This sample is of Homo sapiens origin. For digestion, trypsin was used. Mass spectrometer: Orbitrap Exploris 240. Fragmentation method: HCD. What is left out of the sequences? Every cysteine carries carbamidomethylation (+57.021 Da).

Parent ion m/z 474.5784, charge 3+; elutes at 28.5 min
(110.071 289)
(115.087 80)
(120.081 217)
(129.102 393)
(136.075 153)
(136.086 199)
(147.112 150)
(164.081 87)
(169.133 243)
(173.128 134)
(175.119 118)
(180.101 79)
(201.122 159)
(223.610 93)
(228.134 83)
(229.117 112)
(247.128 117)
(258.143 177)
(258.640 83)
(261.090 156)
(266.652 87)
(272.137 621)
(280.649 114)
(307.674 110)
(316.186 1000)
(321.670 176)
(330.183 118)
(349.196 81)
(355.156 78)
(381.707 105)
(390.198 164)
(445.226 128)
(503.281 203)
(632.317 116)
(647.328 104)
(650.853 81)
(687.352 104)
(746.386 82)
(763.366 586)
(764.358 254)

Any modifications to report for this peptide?
Yep: an acetaldehyde adduct on the N-terminus.

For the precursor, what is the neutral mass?
1420.713 Da, the result of (m/z minus 1.00728) times 3.

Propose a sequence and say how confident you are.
{"(+26)-HGKNPVMELNEK": "85%", "other": "15%"}

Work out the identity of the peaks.
110.071  imm H
129.102  y1-H2O
136.086  a1
147.112  y1
164.081  b1
223.610  b4-NH3++
228.134  int. LN
258.143  y2-H2O
261.090  int. ME
272.137  b5-NH3++
280.649  b5++
321.670  b6-NH3++
330.183  b6++
349.196  b3
390.198  y3
445.226  b4-H2O
503.281  y4
632.317  y5
763.366  y6

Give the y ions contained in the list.
y1, y3, y4, y5 and y6.

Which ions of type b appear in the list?
b1, b3, b5 and b6.